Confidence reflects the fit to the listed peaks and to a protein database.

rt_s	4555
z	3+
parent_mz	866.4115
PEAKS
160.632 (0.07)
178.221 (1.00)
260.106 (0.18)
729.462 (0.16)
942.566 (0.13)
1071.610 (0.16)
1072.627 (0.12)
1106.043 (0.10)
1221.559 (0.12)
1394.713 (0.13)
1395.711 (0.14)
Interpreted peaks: 729.462 is y5, 942.566 is y7 +NV, 1071.610 is y8 +E, 1394.713 is y10 +C[+57.0215]Y, 260.106 is b2 +MQ, 1395.711 is y10 M+1
Likeliest peptide: MQQLNNMDEVC[+57.0215]YENVLK[+114.0429]QVK
Confidence in the match: 0.90
Next best: none
Modifications: carbamidomethylation on C11 and a diglycine remnant of ubiquitin on K17; Formula: C108H177N31O37S3; Theoretical neutral mass: 2596.2084 Da; Precursor error: +1.7 ppm; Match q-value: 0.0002; Protein match: Activating signal cointegrator 1 complex subunit 3 (ASCC3, Q8N3C0); Location: 694-713; Species: Homo sapiens; Measured neutral mass: 2596.213 Da

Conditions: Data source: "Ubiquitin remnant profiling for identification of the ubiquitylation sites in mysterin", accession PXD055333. Sample origin: Homo sapiens. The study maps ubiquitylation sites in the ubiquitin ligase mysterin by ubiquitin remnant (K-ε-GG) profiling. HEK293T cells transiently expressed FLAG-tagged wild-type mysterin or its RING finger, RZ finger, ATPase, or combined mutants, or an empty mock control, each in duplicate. The sample: strain: HEK293T; material: cells; genotype: mysterin RZ finger mutant (H4509A) overexpression; extract: K-ε-GG ubiquitin remnant peptide enrichment. The digesting enzyme was trypsin. Fragmentation: HCD; instrument: Orbitrap Fusion Lumos.